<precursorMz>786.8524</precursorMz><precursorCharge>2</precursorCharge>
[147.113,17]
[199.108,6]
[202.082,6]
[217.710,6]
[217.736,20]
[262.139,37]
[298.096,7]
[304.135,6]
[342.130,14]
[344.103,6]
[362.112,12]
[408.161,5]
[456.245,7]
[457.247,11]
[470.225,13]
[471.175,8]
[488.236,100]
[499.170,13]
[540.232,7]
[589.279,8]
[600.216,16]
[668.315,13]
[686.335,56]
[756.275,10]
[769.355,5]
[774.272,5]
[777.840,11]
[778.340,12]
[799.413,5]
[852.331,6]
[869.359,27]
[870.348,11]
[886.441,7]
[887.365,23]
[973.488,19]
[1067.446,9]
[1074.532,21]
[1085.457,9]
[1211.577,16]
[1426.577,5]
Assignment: NSC[+57.0215]HTSSLPTPEDK, high, 99%
Molecular formula: C63H101N19O26S | Precursor mass error: +1.1 ppm | Share of listed intensity explained: 89% | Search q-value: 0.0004 | Measured neutral mass: 1571.690 Da | Order not shown by the fragments: N1-S2, P11-E12
Marked peaks: 488.236 -> y4; 686.335 -> y6; 262.139 -> y2; 869.359 -> b8-H2O; 887.365 -> b8; 1074.532 -> y10; 973.488 -> y9; 147.113 -> y1; 1211.577 -> y11; 600.216 -> b5; 342.130 -> internal PED; 668.315 -> y6-H2O; 499.170 -> b4; 470.225 -> y4-H2O; 362.112 -> b3; 778.340 -> precursor-NH3(2+); 870.348 -> b8-NH3; 777.840 -> precursor-H2O(2+); 756.275 -> b7-H2O; 1067.446 -> b10-H2O; 1085.457 -> b10; 471.175 -> a4; 589.279 -> y5; 886.441 -> y8; 540.232 -> internal PTPED; 298.096 -> internal C[+57.0215]H; 199.108 -> internal PT; 344.103 -> b3-H2O; 202.082 -> b2; 774.272 -> b7; 799.413 -> y7; 1426.577 -> b13

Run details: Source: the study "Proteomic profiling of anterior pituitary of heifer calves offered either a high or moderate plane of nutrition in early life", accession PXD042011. The sample was taken from Bos taurus. Conditions of this sample: material: anterior pituitary; treatment: high plane of nutrition; time: 21 weeks of age. Cleavage enzyme: trypsin. Instrument: Q Exactive HF, HCD.